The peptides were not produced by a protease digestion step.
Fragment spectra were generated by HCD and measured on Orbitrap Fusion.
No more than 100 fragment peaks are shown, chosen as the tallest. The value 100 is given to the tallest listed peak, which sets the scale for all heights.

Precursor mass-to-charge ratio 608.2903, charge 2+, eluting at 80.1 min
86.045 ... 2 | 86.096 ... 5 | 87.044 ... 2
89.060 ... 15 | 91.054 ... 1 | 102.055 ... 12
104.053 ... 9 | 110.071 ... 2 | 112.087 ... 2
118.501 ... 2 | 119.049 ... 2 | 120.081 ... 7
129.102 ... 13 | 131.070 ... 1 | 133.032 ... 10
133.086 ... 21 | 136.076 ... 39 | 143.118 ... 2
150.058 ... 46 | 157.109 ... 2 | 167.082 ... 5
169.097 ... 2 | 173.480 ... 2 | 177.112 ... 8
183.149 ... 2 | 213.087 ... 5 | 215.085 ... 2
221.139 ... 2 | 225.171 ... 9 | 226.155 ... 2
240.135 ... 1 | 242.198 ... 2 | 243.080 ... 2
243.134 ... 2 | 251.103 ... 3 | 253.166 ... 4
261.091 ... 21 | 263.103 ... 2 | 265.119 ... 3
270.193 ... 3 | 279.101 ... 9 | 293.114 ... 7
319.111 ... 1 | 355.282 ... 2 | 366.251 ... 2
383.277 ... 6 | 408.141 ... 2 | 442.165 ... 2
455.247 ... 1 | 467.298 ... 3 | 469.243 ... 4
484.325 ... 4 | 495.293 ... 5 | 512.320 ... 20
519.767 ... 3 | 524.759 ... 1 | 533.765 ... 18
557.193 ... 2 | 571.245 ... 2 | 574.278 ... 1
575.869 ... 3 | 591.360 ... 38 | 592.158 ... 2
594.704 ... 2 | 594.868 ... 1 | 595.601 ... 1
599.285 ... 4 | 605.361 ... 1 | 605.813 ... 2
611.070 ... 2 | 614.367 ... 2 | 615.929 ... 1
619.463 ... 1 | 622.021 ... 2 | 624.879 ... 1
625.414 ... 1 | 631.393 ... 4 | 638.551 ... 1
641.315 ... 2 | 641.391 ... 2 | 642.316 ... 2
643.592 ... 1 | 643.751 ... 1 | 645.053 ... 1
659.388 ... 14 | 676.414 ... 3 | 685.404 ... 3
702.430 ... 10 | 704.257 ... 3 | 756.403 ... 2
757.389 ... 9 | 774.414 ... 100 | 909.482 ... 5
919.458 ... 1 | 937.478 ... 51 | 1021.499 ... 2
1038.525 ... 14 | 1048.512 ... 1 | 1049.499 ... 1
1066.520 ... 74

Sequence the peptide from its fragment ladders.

With m/z 608.2903 and charge 2+, the precursor has a neutral mass of 1214.566 Da.

Reading the y ions from the C-terminus, with water plus a proton (19.018) as the start:
y1 150.058: +131.040 = M
y2 279.101: +129.043 = E
y3 442.165: +163.064 = Y
y4 557.193: +115.028 = D
y5 704.257: +147.064 = F
What remains between the final y ion and the whole peptide (MH+)? 511.32 = a gap of unknown composition

b ladder, read from the N-terminal end, beginning with a proton (1.007):
b2 270.193: +269.186 = tentatively L/I + R, order unknown
b3 383.277: +113.084 = L/I
b4 512.320: +129.043 = E
b5 659.388: +147.068 = F
b6 774.414: +115.026 = D
b7 937.478: +163.064 = Y
b8 1066.520: +129.042 = E
From: last b ion; to: whole peptide (MH+ - H2O); difference: 131.04 = M

These steps get as far as <269.186>LEFDYEM, leaving the gaps open. Mass does not tell L from I, so L stands for either.

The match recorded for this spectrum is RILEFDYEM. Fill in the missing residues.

Gap 269.186 -> RI (269.185)
Calculated mass 1214.564 Da; observed 1214.566 Da.

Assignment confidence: 0.99
Ions assigned: 86.096 (immonium L/I), 102.055 (immonium E), 104.053 (immonium M), 112.087 (immonium R-NH3), 120.081 (immonium F), 136.076 (immonium Y), 150.058 (y1), 242.198 (a2), 243.134 (internal LE), 253.166 (b2-NH3), 261.091 (y2-H2O), 263.103 (internal FD), 265.119 (internal YE-CO), 270.193 (b2), 279.101 (y2), 293.114 (internal YE), 355.282 (a3), 366.251 (b3-NH3), 383.277 (b3), 408.141 (internal DYE), 442.165 (y3), 469.243 (b7++), 484.325 (a4), 495.293 (b4-NH3), 512.320 (b4), 524.759 (b8-H2O++), 533.765 (b8++), 557.193 (y4), 599.285 (p-H2O++), 631.393 (a5), 659.388 (b5), 704.257 (y5), 756.403 (b6-H2O), 757.389 (b6-NH3), 774.414 (b6), 909.482 (a7), 937.478 (b7), 1038.525 (a8), 1048.512 (b8-H2O), 1049.499 (b8-NH3), 1066.520 (b8)